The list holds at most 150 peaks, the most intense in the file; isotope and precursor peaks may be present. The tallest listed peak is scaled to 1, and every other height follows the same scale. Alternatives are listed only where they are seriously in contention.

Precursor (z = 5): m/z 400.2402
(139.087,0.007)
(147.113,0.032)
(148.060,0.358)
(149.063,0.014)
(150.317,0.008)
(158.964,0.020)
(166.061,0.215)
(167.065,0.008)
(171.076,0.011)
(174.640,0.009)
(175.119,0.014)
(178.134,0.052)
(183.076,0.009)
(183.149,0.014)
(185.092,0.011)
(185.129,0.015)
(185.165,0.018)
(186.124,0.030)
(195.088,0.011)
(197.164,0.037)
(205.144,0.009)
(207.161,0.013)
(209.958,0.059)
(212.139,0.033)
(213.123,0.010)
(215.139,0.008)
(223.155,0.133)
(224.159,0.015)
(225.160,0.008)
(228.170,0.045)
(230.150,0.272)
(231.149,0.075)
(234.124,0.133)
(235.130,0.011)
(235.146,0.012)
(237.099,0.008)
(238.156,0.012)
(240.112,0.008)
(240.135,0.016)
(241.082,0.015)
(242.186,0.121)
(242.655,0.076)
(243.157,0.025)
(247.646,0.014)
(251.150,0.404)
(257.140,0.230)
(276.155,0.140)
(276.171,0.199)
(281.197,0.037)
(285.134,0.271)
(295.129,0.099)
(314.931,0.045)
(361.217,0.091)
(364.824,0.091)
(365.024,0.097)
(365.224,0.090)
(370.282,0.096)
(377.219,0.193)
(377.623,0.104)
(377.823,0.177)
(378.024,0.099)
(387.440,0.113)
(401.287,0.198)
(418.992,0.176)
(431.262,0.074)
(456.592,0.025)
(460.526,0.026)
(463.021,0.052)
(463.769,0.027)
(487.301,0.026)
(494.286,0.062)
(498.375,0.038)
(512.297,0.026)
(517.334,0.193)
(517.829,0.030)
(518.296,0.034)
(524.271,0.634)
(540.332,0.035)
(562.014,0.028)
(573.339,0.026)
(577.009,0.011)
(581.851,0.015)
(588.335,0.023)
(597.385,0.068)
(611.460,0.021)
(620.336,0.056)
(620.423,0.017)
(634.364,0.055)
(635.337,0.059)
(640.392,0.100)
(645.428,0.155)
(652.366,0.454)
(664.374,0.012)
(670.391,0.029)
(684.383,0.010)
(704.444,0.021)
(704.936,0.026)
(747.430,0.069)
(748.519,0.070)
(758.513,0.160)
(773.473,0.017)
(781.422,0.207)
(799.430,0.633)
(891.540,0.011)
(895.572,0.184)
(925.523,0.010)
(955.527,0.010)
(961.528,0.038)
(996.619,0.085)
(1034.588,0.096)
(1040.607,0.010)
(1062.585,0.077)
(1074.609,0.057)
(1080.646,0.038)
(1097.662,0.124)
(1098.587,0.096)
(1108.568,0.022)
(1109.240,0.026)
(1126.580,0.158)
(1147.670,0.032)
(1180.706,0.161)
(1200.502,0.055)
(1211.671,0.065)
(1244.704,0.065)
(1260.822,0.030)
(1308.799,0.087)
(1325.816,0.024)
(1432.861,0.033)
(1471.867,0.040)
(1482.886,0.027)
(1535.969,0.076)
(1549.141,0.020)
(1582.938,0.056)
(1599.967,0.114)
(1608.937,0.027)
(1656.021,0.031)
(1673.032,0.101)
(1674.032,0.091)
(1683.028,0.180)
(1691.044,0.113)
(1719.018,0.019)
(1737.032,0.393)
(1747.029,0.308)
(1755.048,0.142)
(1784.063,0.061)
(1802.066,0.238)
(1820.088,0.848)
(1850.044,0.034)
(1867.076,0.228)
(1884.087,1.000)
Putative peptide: IHFKVKM(+15.99)TTHLKKLKE - firm, 99%
Elemental formula: C92H157N25O22S; Monoisotopic mass: 1996.1656 Da; Share of listed intensity explained: 42%; From protein: Small ubiquitin-related modifier 1 (SUMO1, P63165); Protein's organism: Homo sapiens; Measured neutral mass: 1996.165 Da
What each peak is:
148.06 → y1
149.06 → y1 13C
223.16 → a2
224.16 → a2 13C
251.15 → b2
276.16 → y2
370.28 → LKK internal
377.62 → y15^5
377.82 → y15^5 13C
378.02 → y15^5 13C2
387.44 → p-CH4SO^5
494.29 → b12^3
498.38 → KKLK internal
512.30 → HFKV internal
517.33 → y4
540.33 → y9-H2O^2
620.34 → b10^2
645.43 → y5
758.51 → y6
895.57 → y7
996.62 → y8
1080.65 → y9-NH3
1097.66 → y9
1180.71 → y10-CH4SO
1244.70 → y10
1308.80 → y11-CH4SO
1471.87 → y12
1535.97 → y13-CH4SO
1582.94 → y13-NH3
1599.97 → y13
1608.94 → b13
1683.03 → y14-CH4SO
1747.03 → y14
1820.09 → y15-CH4SO
1867.08 → y15-NH3
1884.09 → y15

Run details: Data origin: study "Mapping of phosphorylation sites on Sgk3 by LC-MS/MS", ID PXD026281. Sample organism: Homo sapiens. Recorded for this sample: strain: HEK 293T cells (expression host); material: purified recombinant Sgk3 protein; extract: GluC digest. Proteolytic enzyme: Glu-C. Mass spectrometer: Q Exactive. Where isotope peaks gave a fragment's charge, it was converted to its singly charged m/z.